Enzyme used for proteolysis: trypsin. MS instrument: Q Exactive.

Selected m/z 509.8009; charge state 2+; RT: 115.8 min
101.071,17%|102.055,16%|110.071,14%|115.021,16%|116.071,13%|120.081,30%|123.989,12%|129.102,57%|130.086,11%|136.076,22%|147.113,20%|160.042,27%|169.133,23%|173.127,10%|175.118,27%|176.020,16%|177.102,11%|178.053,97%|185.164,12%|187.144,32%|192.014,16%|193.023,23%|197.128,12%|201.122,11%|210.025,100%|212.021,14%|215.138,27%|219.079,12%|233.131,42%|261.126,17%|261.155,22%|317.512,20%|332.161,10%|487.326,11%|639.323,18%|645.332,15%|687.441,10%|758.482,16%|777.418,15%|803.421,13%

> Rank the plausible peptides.
M(+15.99)LASILINK
Reliability: high

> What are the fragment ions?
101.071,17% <?>|102.055,16% <?>|110.071,14% <?>|115.021,16% <?>|116.071,13% <?>|120.081,30% <?>|123.989,12% <?>|129.102,57% <y1-H2O>|130.086,11% <y1-NH3>|136.076,22% <?>|147.113,20% <y1>|160.042,27% <?>|169.133,23% <?>|173.127,10% <?>|175.118,27% <?>|176.020,16% <?>|177.102,11% <?>|178.053,97% <?>|185.164,12% <?>|187.144,32% <?>|192.014,16% <?>|193.023,23% <?>|197.128,12% <b2-CH4SO>|201.122,11% <?>|210.025,100% <?>|212.021,14% <?>|215.138,27% <?>|219.079,12% <?>|233.131,42% <a2>|261.126,17% <b2>|261.155,22% <y2>|317.512,20% <?>|332.161,10% <b3>|487.326,11% <y4>|639.323,18% <?>|645.332,15% <?>|687.441,10% <y6>|758.482,16% <y7>|777.418,15% <?>|803.421,13% <?>

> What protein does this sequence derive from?
Protein unc-45 homolog B (UNC45B, Q8IWX7, Homo sapiens), residues 353 to 361; it is shared, with other genes numbering 1.

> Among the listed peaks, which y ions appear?
y1, y2, y4, y6 and y7.